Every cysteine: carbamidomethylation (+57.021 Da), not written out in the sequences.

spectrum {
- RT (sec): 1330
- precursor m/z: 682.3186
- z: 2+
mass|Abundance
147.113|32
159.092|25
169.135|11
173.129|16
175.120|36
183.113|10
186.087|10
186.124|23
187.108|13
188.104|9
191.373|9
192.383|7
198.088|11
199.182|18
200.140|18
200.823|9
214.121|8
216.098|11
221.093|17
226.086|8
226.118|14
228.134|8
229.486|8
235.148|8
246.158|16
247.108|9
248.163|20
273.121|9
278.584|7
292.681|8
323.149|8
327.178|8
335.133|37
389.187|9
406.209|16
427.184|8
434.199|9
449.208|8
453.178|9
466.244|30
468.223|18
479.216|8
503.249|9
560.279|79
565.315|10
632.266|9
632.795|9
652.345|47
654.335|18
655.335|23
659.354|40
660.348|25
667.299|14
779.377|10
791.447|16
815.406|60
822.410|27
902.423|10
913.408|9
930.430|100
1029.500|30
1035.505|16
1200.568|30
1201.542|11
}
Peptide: YGNVDYSVYQR
Est. probability: 0.99
Other possibilities: none
Modifications: none | Formula: C61H86N16O20 | Calculated mass: 1362.6204 Da | Backbone bonds with an ion: 9 of 10 | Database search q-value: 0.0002 | Residues the ladder does not order: Y9-Q10
Fragment annotation: y7 at 930.430 | y6 at 815.406 | y5 at 652.345 | b3 at 335.133 | y1 at 175.120 | y3 at 466.244 | y8 at 1029.500 | y10 at 1200.568 | b2 at 221.093 | a4 at 406.209 | y4 at 565.315 | b4 at 434.199 | y7-NH3 at 913.408 | y3-NH3 at 449.208

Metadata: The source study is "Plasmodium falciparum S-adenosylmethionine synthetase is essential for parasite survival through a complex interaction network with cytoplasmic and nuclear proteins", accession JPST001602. The protein sample was treated with trypsin for digestion. Fragmentation type: HCD.